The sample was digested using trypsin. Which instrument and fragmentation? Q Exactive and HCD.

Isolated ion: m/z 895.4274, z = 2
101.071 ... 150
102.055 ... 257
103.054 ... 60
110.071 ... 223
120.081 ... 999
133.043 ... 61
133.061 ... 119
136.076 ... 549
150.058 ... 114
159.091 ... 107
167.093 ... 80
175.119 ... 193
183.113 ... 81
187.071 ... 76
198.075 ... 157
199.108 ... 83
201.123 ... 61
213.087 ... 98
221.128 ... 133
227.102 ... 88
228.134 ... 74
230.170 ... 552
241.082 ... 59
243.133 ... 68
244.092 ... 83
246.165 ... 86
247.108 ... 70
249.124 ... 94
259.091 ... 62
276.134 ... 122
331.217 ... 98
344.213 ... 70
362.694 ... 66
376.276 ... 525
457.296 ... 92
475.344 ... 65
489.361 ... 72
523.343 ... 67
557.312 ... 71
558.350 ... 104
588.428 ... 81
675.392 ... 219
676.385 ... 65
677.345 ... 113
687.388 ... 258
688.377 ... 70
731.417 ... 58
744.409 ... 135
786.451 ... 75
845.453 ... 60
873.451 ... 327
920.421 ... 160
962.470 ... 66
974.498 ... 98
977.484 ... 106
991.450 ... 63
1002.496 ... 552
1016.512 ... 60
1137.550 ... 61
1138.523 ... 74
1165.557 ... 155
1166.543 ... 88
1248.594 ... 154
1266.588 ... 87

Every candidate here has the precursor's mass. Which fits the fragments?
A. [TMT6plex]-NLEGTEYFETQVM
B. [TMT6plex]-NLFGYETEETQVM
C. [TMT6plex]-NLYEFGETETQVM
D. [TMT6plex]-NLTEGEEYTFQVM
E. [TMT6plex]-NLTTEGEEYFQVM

Choice D ([TMT6plex]-NLTEGEEYTFQVM). Matching the b and y ions to the spectrum gives 6 for A, 4 for B, 4 for C, 10 for D and 8 for E.

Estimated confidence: very strong, 99%
Identified fragments: 101.071: imm(Q); 102.055: imm(E); 120.081: imm(F); 136.076: imm(Y); 150.058: y1; 230.170: tag ion; 249.124: y2; 344.213: b1; 457.296: b2; 558.350: b3; 687.388: b4; 744.409: b5; 845.453: a6; 873.451: b6; 974.498: a7; 1002.496: b7; 1165.557: b8; 1248.594: b9-H2O